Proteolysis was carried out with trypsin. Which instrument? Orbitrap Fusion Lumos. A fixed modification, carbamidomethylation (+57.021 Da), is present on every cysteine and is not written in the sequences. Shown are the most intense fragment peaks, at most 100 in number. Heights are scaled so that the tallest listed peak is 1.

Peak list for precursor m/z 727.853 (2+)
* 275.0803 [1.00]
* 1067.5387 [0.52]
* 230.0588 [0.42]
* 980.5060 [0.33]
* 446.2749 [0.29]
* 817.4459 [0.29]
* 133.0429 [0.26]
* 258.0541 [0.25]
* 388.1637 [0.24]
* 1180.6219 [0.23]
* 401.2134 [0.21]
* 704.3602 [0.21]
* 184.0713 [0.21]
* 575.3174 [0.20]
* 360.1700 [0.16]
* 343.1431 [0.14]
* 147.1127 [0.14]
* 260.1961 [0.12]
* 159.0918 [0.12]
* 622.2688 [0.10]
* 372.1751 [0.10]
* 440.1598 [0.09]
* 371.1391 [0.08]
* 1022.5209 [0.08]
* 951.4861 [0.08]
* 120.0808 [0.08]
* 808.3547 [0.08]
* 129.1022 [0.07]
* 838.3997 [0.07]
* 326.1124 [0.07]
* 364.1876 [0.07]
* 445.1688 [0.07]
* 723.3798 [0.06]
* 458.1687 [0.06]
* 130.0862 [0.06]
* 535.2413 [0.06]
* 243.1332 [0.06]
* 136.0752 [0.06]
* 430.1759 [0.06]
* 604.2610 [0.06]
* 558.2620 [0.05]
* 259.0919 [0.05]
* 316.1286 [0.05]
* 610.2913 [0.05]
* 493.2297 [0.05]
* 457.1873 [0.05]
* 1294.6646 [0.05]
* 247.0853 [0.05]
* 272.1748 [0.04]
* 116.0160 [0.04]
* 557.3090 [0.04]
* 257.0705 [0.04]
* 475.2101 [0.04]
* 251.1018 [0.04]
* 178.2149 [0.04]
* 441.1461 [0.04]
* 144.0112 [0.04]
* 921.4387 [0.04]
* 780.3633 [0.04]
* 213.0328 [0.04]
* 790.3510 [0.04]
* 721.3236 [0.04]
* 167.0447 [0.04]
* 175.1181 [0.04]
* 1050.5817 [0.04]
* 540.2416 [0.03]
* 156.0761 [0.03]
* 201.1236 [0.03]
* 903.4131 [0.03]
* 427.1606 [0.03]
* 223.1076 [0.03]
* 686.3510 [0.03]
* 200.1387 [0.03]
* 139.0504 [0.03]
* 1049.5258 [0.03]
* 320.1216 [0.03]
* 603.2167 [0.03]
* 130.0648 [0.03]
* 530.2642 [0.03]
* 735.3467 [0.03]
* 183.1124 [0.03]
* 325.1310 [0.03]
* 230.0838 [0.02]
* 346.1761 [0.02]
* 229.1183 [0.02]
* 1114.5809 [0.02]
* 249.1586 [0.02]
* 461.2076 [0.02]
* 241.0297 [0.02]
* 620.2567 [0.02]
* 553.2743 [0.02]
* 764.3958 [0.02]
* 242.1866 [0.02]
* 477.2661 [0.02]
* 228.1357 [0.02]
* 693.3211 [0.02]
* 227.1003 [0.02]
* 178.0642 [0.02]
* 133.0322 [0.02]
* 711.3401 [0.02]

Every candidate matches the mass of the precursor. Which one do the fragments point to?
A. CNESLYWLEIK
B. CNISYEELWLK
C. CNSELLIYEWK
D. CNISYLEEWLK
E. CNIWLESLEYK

D. Matched b and y ions stand at 5 for A, 10 for B, 4 for C, 12 for D and 7 for E.

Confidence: 0.99
Fragment ions:
m/z 129.1022: y1-H2O
m/z 130.0862: y1-NH3
m/z 133.0429: a1
m/z 136.0752: immonium Y
m/z 147.1127: y1
m/z 159.0918: immonium W
m/z 183.1124: int. IS-H2O
m/z 200.1387: int. NI-CO
m/z 201.1236: int. IS
m/z 223.1076: int. SY-CO
m/z 228.1357: int. NI
m/z 242.1866: y2-H2O
m/z 243.1332: int. LE
m/z 247.0853: a2
m/z 251.1018: int. SY
m/z 257.0705: b2-H2O
m/z 258.0541: b2-NH3
m/z 259.0919: int. EE
m/z 260.1961: y2
m/z 275.0803: b2
m/z 316.1286: int. EW
m/z 346.1761: int. ISY-H2O
m/z 360.1700: a3
m/z 364.1876: int. ISY
m/z 371.1391: b3-NH3
m/z 372.1751: int. LEE
m/z 388.1637: b3
m/z 427.1606: int. EEW-H2O
m/z 445.1688: int. EEW
m/z 446.2749: y3
m/z 457.1873: b4-H2O
m/z 458.1687: b4-NH3
m/z 477.2661: int. ISYL
m/z 493.2297: int. SYLE
m/z 535.2413: int. YLEE
m/z 557.3090: y4-H2O
m/z 575.3174: y4
m/z 686.3510: y5-H2O
m/z 704.3602: y5
m/z 817.4459: y6
m/z 980.5060: y7
m/z 1049.5258: y8-H2O
m/z 1067.5387: y8
m/z 1180.6219: y9
m/z 1294.6646: y10